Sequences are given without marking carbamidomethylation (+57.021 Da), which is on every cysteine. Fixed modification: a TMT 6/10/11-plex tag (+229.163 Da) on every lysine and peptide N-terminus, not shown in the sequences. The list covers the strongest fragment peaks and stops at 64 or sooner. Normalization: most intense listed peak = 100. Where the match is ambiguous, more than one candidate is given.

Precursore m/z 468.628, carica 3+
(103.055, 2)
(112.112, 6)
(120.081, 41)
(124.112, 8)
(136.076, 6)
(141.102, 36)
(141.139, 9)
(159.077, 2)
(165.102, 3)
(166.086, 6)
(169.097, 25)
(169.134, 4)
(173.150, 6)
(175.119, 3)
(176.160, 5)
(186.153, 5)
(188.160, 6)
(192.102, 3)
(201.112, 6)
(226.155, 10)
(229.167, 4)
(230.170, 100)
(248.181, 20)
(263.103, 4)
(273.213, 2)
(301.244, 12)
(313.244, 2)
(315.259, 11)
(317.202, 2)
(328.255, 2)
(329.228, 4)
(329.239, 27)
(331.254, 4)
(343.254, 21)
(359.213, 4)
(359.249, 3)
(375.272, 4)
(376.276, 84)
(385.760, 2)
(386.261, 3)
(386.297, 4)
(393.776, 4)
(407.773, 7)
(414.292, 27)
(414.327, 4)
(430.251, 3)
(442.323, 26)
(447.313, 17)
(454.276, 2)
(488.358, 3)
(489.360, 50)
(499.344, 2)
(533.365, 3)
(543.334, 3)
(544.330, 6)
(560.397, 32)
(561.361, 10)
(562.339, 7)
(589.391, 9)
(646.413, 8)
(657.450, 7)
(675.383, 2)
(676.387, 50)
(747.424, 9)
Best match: LAFDAPALK 99%
Chemical formula: C61[13C]8H112N12[15N]2O16 | Calculated monoisotopic mass: 1402.8590 Da | Explained intensity: 65% | Cleavages seen: 8 of 8 | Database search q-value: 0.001 | Precursor neutral mass: 1402.862 Da
Peak assignments: 120.081 = F immonium, 141.102 = internal AP-CO, 169.097 = internal AP, 230.170 = cleaved tag, 263.103 = internal FD, 315.259 = a1, 329.228 = y4^2+, 343.254 = b1, 359.249 = y1-NH3, 376.276 = y1, 386.297 = a2, 414.292 = b2, 489.360 = y2, 533.365 = a3, 560.397 = y3, 561.361 = b3, 657.450 = y4, 676.387 = b4, 747.424 = b5

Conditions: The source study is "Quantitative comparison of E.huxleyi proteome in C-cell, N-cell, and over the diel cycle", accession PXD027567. In terms of species, the sample is from Emiliania huxleyi. Enzyme: trypsin. Measured on Q Exactive HF (HCD).